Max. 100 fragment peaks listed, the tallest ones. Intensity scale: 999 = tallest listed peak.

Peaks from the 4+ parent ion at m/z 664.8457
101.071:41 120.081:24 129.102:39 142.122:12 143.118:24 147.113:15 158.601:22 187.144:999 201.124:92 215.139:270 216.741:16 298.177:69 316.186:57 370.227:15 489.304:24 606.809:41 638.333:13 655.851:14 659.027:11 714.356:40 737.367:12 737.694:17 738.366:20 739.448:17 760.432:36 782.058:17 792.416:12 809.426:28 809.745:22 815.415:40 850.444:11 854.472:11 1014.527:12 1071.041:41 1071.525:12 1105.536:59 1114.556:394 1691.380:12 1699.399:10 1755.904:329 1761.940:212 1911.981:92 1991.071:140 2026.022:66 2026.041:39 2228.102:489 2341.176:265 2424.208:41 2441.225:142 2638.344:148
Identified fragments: 147.113 (y1 +K); 489.304 (y5); 739.448 (y7 +HL); 370.227 (y7^2+); 854.472 (y8 +D); 655.851 (y12^2+); 1755.904 (y16); 1911.981 (y18 +GV); 2026.041 (y19 +N); 1071.041 (y20^2+ +D); 714.356 (y20^3+); 2228.102 (y21 +S); 1114.556 (y21^2+); 2341.176 (y22 +I); 215.139 (b2 +TL); 316.186 (b3 +T); 129.102 (y1-18); 201.124 (y2-17); 1105.536 (y21-18^2+); 2424.208 (y23-18); 298.177 (b3-18); 1071.525 (b11-18); 187.144 (a2)
Match: TLTISDNGVGMTRDEVIDHLGTIAK
Probability: 99%
Also possible: none
PTMs: none | Molecular formula: C112H190N32O40S | Calculated mass: 2655.3538 Da | Mass error: -0.0 ppm | Matched intensity: 75% | Bonds covered: 12 of 24 | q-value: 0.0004 | Protein: Chaperone protein HtpG (htpG, P0A6Z5) | Residues: 75-99 | Protein's organism: Escherichia coli

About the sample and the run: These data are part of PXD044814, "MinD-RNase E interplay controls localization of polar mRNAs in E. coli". The biological material was derived from Escherichia coli. The sample: strain: chi1488 (minicell-producing); material: minicells (cell poles); extract: anti-GFP pull-down of MS2-GFP-bound RNA, on-bead tryptic digest. The protein sample was treated with trypsin for digestion. Measured on Q Exactive Plus. Fragments with a clear isotope pattern were recalculated as singly charged ions.